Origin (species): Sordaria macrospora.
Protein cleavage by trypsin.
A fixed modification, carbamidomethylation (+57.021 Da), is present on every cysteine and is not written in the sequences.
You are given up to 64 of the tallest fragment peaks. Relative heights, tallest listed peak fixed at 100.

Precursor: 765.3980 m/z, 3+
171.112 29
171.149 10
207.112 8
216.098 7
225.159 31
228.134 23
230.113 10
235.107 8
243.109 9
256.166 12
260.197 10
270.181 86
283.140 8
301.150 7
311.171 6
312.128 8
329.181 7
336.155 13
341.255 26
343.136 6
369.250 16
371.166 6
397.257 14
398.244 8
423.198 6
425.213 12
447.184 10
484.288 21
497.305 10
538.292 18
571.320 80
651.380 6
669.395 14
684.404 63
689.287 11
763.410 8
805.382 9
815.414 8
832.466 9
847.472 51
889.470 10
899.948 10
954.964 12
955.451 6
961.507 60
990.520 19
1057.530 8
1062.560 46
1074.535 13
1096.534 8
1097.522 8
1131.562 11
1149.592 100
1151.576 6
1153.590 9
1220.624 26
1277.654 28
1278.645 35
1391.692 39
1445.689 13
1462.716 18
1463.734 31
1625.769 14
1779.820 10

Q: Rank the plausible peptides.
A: IGVVQTAYANGASTNYISSHLK
Certainty: 99%

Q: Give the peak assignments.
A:
260.197: y2
397.257: y3
484.288: y4
571.320: y5
684.404: y6
847.472: y7
961.507: y8
1062.560: y9
1149.592: y10
1220.624: y11
1277.654: y12
1391.692: y13
1462.716: y14
1625.769: y15
171.112: b2
270.181: b3
369.250: b4
497.305: b5
669.395: b7
832.466: b8
1074.535: b21^2
1131.562: y10-H2O
1445.689: y14-NH3
954.964: y18-NH3^2
651.380: b7-H2O
1057.530: b11-NH3
341.255: a4
207.112: int AY-CO
216.098: int TN
228.134: int VQ
230.113: int QT
235.107: int AY
243.109: int ANG
256.166: int GVV
283.140: int QTA-H2O
301.150: int QTA
311.171: int VQT-H2O
312.128: int SSH
329.181: int VQT
336.155: int TAY
425.213: int ISSH

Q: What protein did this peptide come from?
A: Phosphoacetylglucosamine mutase (SMACR_05188, A0A8S8ZSI7), residues 335 to 356.